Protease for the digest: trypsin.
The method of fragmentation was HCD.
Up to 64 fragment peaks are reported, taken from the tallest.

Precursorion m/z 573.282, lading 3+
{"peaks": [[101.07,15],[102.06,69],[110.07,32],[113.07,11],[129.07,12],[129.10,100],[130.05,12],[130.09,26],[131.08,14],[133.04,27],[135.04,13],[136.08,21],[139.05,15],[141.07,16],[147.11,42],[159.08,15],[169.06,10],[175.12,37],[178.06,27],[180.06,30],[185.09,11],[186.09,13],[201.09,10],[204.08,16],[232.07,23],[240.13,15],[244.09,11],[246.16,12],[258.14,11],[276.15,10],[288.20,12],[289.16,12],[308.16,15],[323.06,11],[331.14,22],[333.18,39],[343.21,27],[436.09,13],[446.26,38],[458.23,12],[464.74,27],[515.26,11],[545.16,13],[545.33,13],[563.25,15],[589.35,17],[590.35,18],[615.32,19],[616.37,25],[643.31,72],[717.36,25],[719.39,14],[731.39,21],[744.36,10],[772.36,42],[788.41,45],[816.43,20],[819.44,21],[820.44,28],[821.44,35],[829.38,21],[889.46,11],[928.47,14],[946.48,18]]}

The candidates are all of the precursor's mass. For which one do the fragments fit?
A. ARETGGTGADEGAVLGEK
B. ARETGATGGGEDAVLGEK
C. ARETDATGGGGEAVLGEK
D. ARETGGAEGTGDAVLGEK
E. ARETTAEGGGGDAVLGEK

Choose D, ARETGGAEGTGDAVLGEK.

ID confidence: 0.99
Ion assignments:
- Imm-E, 102.06
- y1-H2O, 129.10
- y1-NH3, 130.09
- y1, 147.11
- internal-GGA, 186.09
- internal-GDA, 244.09
- y2-H2O, 258.14
- y2, 276.15
- y3, 333.18
- y4, 446.26
- b4, 458.23
- y10-H2O++, 464.74
- b5, 515.26
- y5, 545.33
- a7, 615.32
- y6, 616.37
- b7, 643.31
- y7, 731.39
- a8, 744.36
- b8, 772.36
- y8, 788.41
- b9, 829.38
- y9, 889.46
- y10-H2O, 928.47
- y10, 946.48